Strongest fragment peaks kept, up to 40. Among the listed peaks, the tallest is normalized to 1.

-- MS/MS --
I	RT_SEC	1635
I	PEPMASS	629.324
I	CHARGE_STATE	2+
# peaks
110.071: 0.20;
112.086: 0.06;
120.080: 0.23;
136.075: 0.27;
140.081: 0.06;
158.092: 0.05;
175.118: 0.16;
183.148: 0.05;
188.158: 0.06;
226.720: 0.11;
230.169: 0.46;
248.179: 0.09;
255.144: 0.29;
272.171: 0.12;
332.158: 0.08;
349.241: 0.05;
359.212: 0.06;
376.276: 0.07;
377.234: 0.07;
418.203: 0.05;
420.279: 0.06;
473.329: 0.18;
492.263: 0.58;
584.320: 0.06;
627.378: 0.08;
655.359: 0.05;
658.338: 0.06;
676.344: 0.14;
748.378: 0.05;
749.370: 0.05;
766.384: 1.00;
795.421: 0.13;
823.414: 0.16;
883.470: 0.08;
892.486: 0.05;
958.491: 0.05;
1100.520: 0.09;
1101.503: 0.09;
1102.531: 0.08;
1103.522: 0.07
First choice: [TMT6plex]-FDPSFYPR
Match confidence: 0.99
Other contenders: -
Modified residues: a TMT 6/10/11-plex tag on the N-terminus
Monoisotopic mass: 1256.6393 Da
Intensity explained: 71%
Bond coverage: 6 of 7
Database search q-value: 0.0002
Neutral mass: 1256.633 Da
Assignments:
- y6+, 766.384
- b2+, 492.263
- cleaved tag, 230.169
- y2-NH3+, 255.144
- imm(Y), 136.075
- imm(F), 120.080
- b5+, 823.414
- y1+, 175.118
- b4+, 676.344
- a5+, 795.421
- y2+, 272.171
- int. PSF, 332.158
- b1+, 377.234
- b4-H2O+, 658.338
- imm(R-NH3), 112.086
- y3-NH3+, 418.203
- y6-H2O+, 748.378
- a1+, 349.241
- y1-NH3+, 158.092
- y6-H2O+ M+1, 749.370

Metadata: Organism of origin: Arabidopsis thaliana. Conditions of this sample: material: whole seedlings. Enzymatic digestion was performed using trypsin. Instrument = Q Exactive; fragmentation = HCD.